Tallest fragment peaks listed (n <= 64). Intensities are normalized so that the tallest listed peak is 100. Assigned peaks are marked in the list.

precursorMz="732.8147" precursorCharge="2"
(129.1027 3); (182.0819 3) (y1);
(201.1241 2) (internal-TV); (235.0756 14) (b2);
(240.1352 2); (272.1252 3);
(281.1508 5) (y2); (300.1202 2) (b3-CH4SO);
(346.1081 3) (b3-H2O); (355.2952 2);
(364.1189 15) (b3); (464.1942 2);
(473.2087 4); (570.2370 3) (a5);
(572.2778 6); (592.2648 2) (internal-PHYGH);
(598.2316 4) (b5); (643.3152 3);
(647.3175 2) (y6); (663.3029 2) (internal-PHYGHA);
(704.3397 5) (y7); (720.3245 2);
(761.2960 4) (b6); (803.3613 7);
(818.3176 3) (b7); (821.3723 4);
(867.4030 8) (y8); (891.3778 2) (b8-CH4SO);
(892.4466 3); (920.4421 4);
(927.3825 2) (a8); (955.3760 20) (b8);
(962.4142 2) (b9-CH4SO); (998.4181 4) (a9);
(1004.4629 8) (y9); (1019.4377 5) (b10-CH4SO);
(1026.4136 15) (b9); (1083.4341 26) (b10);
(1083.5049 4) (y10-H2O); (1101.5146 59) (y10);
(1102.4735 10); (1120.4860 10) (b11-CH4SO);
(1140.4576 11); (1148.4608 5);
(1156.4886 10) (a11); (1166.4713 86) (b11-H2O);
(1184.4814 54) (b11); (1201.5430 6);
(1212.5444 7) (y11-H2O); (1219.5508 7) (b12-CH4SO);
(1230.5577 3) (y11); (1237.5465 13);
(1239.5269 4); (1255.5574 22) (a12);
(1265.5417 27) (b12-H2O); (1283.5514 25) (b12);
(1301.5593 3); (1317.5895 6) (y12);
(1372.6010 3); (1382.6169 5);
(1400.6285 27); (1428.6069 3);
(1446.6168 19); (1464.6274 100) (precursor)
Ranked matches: {"M[+15.9949]SEPHYGHAGTVY": "firm, 99%"}
Molecular formula: C64H89N17O21S
Monoisotopic mass: 1463.6140 Da
Bond coverage: 12 of 12
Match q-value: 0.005

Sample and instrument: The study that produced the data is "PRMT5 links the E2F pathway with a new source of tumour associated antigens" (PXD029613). The sample analysed here came from Homo sapiens. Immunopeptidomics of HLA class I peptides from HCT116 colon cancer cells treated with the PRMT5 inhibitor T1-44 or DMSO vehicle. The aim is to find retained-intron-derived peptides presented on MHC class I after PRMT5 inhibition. Experimental condition: strain: HCT116; material: colon cancer cells. Note that the peptides were measured with no protease digestion. The peptides were measured on Orbitrap Fusion Lumos.